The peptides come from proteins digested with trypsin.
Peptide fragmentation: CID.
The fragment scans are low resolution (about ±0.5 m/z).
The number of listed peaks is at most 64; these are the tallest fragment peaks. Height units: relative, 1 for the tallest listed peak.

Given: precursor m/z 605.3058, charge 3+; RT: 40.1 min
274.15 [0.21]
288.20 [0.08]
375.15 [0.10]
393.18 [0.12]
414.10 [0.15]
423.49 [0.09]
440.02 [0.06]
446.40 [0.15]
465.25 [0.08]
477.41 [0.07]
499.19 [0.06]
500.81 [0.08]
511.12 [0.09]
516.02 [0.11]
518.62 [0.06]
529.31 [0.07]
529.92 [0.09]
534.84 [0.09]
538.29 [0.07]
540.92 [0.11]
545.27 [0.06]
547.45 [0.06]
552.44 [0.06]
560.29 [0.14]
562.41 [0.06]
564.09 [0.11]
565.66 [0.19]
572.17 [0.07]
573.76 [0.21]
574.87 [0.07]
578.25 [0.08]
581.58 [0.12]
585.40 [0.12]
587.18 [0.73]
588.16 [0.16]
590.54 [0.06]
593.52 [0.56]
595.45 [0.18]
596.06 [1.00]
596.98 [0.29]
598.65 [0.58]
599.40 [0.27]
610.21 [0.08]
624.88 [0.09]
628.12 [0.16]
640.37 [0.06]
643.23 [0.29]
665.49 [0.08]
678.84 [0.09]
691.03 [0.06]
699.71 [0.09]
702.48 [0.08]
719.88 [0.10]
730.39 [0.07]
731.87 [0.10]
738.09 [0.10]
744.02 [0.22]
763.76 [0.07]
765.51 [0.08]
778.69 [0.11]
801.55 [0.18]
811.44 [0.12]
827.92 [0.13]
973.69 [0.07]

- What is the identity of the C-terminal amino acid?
  Arginine [R].

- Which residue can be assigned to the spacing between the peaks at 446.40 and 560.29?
  Gap 113.89: asparagine (N), residue mass 114.04.

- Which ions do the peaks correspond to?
  288.20 = y2 +IR | 375.15 = y3 +S | 446.40 = y4 +A | 560.29 = y5 +N | 801.55 = y7 +QL | 465.25 = y8^2+ +Q | 529.92 = y9^2+ +E | 593.52 = y10^2+ +Q | 643.23 = y11^2+ +V | 678.84 = y12^2+ +A | 529.31 = b5 | 562.41 = b10-H2O^2+ | 628.12 = b11^2+ or b6 | 599.40 = precursor-H2O^3+

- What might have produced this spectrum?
  EQEAAVQEQQLNASIR
Probability: 99%

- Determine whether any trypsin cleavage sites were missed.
  There are none.

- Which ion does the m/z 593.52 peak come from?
  The ion y10^2+ gives the peak at m/z 593.52; it corresponds to the last 10 residues (QEQQLNASIR), charge 2+.

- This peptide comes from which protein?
  Flotillin (SAMN02745229_00320, A0A1M5QHN4, Butyrivibrio fibrisolvens), residues 291 to 306.

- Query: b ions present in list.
  b5.